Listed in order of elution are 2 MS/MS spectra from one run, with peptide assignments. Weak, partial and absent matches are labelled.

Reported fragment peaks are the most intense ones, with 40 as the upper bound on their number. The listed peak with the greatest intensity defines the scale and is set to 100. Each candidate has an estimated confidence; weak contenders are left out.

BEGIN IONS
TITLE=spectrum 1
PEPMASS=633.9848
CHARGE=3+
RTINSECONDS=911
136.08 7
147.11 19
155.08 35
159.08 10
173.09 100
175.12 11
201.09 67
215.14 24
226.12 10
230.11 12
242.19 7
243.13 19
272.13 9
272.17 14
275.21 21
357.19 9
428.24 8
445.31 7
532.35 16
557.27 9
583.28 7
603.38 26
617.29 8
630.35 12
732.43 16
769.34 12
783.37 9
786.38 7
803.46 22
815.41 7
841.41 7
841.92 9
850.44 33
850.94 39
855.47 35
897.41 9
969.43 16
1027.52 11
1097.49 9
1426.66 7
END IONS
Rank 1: AEAERPEE[Carbamidomethyl]QAEASGLKK
How sure: 0.65
Runners-up: AEAERPE[Carbamidomethyl]EQAEASGLKK, probability 0.05
Too few site-determining ions to place the modification firmly.
Interpreted peaks under the best match: 147.11 (y1), 275.21 (y2), 445.31 (y4), 532.35 (y5), 603.38 (y6), 732.43 (y7), 803.46 (y8), 850.44 (y15^2), 201.09 (b2), 272.13 (b3), 557.27 (b5), 783.37 (b7), 969.43 (b8), 1097.49 (b9), 841.92 (y15-17^2), 173.09 (a2), 159.08 (internal AS), 242.19 (internal LK), 357.19 (internal AER), 850.94 (y15^2 isotope)

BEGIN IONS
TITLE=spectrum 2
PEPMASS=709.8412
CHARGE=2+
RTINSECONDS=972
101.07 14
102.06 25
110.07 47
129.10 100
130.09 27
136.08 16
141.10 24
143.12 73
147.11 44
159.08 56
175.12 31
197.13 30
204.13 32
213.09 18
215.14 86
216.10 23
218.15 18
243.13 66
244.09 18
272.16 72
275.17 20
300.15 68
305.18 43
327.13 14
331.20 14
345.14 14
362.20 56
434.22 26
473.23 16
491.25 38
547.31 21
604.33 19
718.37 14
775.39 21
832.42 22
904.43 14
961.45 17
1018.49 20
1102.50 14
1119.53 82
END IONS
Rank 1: IE[Carbamidomethyl]TNENNLESAK
How sure: 0.45
Runners-up: [Carbamidomethyl]-IETNENNLESAK, probability 0.25
Too few site-determining ions to place the modification firmly.
Interpreted peaks under the best match: 147.11 (y1), 218.15 (y2), 305.18 (y3), 434.22 (y4), 547.31 (y5), 775.39 (y7), 904.43 (y8), 1018.49 (y9), 1119.53 (y10), 300.15 (b2), 129.10 (y1-18), 130.09 (y1-17), 1102.50 (y10-17), 272.16 (a2), 327.13 (internal TNE-18), 345.14 (internal TNE), 102.06 (imm. E)

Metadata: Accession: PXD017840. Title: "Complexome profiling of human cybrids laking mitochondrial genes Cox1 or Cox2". Sample species: Homo sapiens. The sample: run type: fraction series; strain: 143B osteosarcoma-derived cybrid; genotype: lacking mitochondrial MT-CO2 (Cox2); extract: blue-native gel slice, in-gel tryptic digest; fraction: 30. The sample was digested using trypsin. Data were collected with HCD fragmentation on Q Exactive.